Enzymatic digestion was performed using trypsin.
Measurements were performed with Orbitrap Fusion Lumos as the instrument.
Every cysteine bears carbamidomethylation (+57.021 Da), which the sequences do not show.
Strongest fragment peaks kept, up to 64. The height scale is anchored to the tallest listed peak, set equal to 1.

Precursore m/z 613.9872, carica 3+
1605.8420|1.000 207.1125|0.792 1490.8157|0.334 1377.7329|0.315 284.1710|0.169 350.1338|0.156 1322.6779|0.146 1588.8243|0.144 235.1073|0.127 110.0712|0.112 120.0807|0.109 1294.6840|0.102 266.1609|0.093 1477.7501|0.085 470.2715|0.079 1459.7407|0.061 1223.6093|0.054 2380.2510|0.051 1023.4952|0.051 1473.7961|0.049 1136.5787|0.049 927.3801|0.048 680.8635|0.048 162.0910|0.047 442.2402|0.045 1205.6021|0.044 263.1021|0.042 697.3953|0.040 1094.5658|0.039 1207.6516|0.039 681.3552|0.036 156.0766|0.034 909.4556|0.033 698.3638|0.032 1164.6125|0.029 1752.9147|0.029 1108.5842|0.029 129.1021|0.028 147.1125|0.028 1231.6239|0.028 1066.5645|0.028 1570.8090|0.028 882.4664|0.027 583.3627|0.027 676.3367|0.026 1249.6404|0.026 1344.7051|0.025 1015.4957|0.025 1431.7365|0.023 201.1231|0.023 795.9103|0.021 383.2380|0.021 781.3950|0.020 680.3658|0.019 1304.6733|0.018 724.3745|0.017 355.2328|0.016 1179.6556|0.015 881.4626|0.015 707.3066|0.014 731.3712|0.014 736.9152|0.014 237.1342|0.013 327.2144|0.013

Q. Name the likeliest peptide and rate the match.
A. SFDLGRPGGAGQNISVHK
Certainty: very strong
Other contenders: -

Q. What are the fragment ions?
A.
y1 147.1125
y2 284.1710
y3 383.2380
y4 470.2715
y6 697.3953
y12 1164.6125
y14 1377.7329
y15 1490.8157
y16 1605.8420
y17 1752.9147
b2 235.1073
b3 350.1338
b6 676.3367
b11 1015.4957
y1-H2O 129.1021
y2-H2O 266.1609
y6-NH3 680.3658
y14-NH3^2 680.8635
y15-NH3 1473.7961
y16-NH3 1588.8243
a2 207.1125
IS internal 201.1231
VH internal 237.1342
FD internal 263.1021
LGR internal 327.2144
DLGR internal 442.2402
Imm-H 110.0712
Imm-F 120.0807

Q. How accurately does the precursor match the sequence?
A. Since the calculated m/z is 613.9869, the error works out to +0.6 ppm.